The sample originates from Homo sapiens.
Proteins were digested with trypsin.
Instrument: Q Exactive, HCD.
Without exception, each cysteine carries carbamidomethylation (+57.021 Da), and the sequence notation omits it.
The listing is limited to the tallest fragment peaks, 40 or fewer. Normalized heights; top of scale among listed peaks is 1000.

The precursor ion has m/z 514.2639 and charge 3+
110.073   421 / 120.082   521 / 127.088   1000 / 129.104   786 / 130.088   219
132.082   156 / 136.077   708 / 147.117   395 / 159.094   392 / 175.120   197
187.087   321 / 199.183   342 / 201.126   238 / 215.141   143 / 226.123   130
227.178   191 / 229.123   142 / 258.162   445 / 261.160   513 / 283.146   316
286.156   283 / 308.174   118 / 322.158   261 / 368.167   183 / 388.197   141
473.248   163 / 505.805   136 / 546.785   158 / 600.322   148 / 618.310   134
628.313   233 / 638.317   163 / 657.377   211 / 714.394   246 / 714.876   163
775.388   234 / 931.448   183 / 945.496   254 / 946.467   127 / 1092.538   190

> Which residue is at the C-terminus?
Lysine [K].

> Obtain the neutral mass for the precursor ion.
From (m/z − 1.00728) × 3 we get 1539.770 Da.

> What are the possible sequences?
VWYFGLHYVDNK (99%)

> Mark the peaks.
m/z 110.073: H immonium
m/z 120.082: F immonium
m/z 129.104: y(1)-18
m/z 130.088: y(1)-17
m/z 136.077: Y immonium
m/z 147.117: y(1)
m/z 159.094: W immonium
m/z 229.123: y(4)-18^2+
m/z 258.162: a(2)
m/z 261.160: y(2)
m/z 286.156: b(2)
m/z 308.174: internal-GLH
m/z 368.167: internal-YFG
m/z 388.197: y(6)^2+
m/z 473.248: y(8)^2+
m/z 546.785: y(9)^2+
m/z 628.313: y(10)^2+
m/z 638.317: y(5)
m/z 775.388: y(6)
m/z 945.496: y(8)
m/z 1092.538: y(9)

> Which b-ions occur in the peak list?
b2.

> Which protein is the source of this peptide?
Ezrin (EZR, P15311), residues 42 to 53.

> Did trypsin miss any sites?
It has none.